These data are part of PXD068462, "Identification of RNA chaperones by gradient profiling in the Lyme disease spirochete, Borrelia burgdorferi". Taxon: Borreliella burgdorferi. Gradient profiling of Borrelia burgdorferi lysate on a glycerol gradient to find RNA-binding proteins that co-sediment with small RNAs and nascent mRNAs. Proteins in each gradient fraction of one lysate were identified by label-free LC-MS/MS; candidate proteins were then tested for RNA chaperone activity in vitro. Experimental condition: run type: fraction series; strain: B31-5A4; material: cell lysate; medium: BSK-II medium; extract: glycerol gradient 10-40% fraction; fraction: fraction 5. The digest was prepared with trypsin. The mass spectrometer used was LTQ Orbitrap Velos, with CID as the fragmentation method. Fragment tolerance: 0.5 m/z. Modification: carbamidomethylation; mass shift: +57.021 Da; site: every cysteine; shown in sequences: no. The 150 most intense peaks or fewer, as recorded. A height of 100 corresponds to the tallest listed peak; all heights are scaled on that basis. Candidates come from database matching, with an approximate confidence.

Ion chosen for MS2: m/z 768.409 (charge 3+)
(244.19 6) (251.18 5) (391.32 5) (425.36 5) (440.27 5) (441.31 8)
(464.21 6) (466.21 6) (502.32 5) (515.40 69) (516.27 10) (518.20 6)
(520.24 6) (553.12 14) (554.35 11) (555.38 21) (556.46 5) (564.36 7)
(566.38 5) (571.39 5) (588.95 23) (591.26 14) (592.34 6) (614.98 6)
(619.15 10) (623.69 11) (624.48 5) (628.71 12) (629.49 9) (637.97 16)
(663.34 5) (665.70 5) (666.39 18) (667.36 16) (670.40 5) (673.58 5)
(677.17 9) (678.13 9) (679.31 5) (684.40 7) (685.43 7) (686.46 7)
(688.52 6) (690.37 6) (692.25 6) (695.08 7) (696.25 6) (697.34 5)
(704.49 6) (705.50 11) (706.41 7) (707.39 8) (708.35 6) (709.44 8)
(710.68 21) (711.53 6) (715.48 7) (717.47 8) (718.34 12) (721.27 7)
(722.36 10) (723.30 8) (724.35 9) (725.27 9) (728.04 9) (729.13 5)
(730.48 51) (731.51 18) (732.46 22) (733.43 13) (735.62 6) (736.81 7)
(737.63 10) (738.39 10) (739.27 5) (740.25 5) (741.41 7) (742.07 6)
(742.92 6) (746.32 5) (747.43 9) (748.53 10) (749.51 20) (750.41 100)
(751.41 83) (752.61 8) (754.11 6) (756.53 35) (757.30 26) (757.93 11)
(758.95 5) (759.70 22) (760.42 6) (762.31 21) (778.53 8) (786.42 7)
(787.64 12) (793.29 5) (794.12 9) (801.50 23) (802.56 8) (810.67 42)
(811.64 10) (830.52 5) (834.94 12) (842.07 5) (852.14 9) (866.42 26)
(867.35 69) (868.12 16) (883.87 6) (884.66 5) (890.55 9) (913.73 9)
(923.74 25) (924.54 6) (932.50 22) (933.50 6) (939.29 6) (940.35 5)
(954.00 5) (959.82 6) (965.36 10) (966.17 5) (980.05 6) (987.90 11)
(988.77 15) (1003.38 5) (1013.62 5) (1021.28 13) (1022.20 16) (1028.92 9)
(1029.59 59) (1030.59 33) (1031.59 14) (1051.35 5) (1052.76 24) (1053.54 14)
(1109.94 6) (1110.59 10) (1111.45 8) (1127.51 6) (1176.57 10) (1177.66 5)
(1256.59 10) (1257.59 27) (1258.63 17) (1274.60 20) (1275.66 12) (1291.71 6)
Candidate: QAEEIIAEKDFPMAPLYIPK (probable, 90%)
Mods: none; Calculated monoisotopic mass: 2302.1919 Da; Explained intensity: 33%; Precursor neutral mass: 2302.205 Da; Residues the ladder does not order: Q1-A2, A7-E8, P15-L16, Y17-I18, P19-K20
Ion assignments: y2 at 244.19 | y4 at 520.24 | y6 at 730.48 | y7 at 801.50 | y8 at 932.50 | y9 at 1029.59 | y9++ at 515.40 | y10 at 1176.57 | y10++ at 588.95 | y11 at 1291.71 | y12++ at 710.68 | y14++ at 810.67 | y15++ at 867.35 | y16++ at 923.74 | y18++ at 1052.76 | b5 at 571.39 | b6 at 684.40 | b10 at 1127.51 | b10++ at 564.36 | b11 at 1274.60 | b14++ at 787.64 | y4-H2O at 502.32 | b6-H2O at 666.39 | b8-H2O at 866.42 | b11-H2O at 1256.59 | b14-H2O++ at 778.53 | y6 isotope at 731.51 | y7 isotope at 802.56 | y8 isotope at 933.50 | y10 isotope at 1177.66 | b11 isotope at 1275.66